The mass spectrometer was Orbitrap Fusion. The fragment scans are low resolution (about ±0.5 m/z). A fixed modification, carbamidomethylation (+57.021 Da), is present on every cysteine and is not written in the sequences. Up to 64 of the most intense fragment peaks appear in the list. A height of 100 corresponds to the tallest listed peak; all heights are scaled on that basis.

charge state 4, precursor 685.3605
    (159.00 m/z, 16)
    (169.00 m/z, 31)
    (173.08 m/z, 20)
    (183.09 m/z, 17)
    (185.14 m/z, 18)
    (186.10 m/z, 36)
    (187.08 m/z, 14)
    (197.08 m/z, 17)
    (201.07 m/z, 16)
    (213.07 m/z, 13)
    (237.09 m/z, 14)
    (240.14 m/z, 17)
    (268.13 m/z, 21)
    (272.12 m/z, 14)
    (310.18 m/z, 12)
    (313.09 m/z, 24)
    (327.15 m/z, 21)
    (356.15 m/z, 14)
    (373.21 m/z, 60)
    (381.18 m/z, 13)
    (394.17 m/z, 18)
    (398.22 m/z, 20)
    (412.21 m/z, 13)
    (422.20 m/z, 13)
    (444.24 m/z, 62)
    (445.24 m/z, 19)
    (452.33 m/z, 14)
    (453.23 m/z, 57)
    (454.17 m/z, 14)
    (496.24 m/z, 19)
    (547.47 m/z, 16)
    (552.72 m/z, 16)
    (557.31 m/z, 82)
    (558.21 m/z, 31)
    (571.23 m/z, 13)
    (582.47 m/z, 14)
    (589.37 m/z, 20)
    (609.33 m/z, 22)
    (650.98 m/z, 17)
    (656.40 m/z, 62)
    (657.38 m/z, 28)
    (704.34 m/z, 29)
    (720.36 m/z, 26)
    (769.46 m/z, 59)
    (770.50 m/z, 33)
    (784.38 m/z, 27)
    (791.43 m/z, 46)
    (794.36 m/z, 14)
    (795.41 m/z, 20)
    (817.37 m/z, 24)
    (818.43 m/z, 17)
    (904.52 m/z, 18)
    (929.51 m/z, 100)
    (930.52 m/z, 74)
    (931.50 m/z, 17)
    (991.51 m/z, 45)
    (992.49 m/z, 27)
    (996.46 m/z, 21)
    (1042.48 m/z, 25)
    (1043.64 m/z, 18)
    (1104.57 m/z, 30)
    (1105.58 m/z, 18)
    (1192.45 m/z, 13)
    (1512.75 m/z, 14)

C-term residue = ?
Lysine (K).

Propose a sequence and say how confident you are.
ANSGLSMESIHVPDPVISIAMK(+8)PSNK(+8)
Confidence: 99%

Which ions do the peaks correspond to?
b2-NH3+ = 169.00; b2+ = 186.10; b4-NH3+ = 313.09; y3+ = 356.15; y4+ = 453.23; y4+ isotope = 454.17; y5-H2O+ = 571.23; y5+ = 589.37; y6+ = 720.36; y7+ = 791.43; y8+ = 904.52; y9+ = 991.51; y9+ isotope = 992.49; y10+ = 1104.57; y10+ isotope = 1105.58; b23++ = 1192.45; y14+ = 1512.75